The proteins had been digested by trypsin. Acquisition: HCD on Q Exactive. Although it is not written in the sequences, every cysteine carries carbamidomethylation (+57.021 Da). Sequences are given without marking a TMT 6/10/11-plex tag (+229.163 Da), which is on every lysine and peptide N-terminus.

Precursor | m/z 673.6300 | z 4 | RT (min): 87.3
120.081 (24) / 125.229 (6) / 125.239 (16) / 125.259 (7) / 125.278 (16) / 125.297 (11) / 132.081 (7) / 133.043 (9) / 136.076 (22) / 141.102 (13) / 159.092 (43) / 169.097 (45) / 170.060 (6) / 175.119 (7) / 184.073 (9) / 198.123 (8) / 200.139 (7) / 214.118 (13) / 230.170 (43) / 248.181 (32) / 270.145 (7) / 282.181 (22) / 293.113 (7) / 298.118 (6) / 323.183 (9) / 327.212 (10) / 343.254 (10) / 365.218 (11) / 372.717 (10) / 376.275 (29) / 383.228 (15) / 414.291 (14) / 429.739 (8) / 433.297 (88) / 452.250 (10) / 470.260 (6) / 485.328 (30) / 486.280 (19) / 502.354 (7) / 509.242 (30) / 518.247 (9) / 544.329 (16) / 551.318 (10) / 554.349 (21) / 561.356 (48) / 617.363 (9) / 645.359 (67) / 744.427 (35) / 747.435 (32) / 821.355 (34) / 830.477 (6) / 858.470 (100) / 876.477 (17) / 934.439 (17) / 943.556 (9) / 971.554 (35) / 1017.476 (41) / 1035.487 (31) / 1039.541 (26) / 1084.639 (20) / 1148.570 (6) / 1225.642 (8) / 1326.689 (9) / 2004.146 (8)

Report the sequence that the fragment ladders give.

The precursor at m/z 673.6300, charge 4+, has a neutral mass of 2690.491 Da.

For the y series, read from the C-terminus and start from water plus a proton (19.018):
y1 376.275: +357.257 = K(+229.16)
y2 433.297: +57.022 = G
y3 561.356: +128.059 = Q
y4 747.435: +186.079 = W
y5 876.477: +129.042 = E
y6 1039.541: +163.064 = Y
y8 1225.642: +186.101 = a mass that would fit S + V
y9 1326.689: +101.047 = T
Difference between MH+ and the last y ion: 1364.81 = a gap of unknown composition

Start at 1.007 (a proton) and follow the b series from the N-terminus:
b1 343.254: +342.247 = L/I with the terminal +229.16
b2 414.291: +71.037 = A
b3 485.328: +71.037 = A
b4 645.359: +160.031 = C(+57.02)
b5 744.427: +99.068 = V
b6 858.470: +114.043 = N
b7 971.554: +113.084 = L/I
b8 1084.639: +113.085 = L/I

Joining the ladders at b 1084.639 and y 1326.689: 281.18 = a gap of unknown composition

Together the steps give LAACVNLL[281.18 Da]T[186.101 Da]YEWQGK, with each open stretch written as its mass. I and L are not distinguished.

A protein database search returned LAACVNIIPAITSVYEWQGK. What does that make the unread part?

PAI accounts for the 281.18 gap (calc. 281.174).
SV accounts for the 186.101 gap (calc. 186.100).
Total: 2690.487 Da calculated, 2690.491 Da from the precursor.

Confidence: very high, 99%
Assigned peaks:
133.04	imm C(cam)
136.08	imm Y
141.10	internal-PA-28
159.09	imm W
169.10	internal-PA
214.12	internal-VN
230.17	intact tag
282.18	internal-IPA
293.11	internal-YE
343.25	b1
376.28	y1
383.23	internal-PAIT
414.29	b2
429.74	y5-18^2+
433.30	y2
470.26	internal-PAITS
485.33	b3
544.33	y3-17
561.36	y3
617.36	a4
645.36	b4
744.43	b5
747.44	y4
830.48	a6
858.47	b6
876.48	y5
943.56	a7
971.55	b7
1039.54	y6
1084.64	b8
1225.64	y8
1326.69	y9